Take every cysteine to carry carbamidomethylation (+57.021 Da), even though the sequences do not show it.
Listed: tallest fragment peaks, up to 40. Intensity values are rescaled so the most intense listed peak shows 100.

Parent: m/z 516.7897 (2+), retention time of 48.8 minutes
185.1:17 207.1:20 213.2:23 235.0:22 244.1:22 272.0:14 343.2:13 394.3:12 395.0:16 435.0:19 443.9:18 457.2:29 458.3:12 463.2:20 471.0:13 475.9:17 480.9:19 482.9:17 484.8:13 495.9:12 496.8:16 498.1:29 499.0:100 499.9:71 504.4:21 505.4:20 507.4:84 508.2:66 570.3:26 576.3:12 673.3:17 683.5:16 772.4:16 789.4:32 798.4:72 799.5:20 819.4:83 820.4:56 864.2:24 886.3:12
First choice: YADLLNVPK
Confidence in the match: 99%
Modifications: none | Theoretical neutral mass: 1031.5651 Da | Bonds covered: 7 of 8 | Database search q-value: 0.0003 | Order not shown by the fragments: Y1-A2
Labelled peaks: y2 +PK (244.1), y3 +V (343.2), y4 +N (457.2), y5 +L (570.3), y6 +L (683.5), y7 +D (798.4), b2 +YA (235.0), b4 +DL (463.2), b5 +L (576.3), b7 +NV (789.4), b8 +P (886.3), b6-NH3 (673.3), b7-NH3 (772.4), a2 (207.1), precursor-H2O^2 (507.4), y7 isotope (799.5)

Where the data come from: Protease used: trypsin. Fragmented by CID. MS2 resolution: low (0.5 m/z tolerance).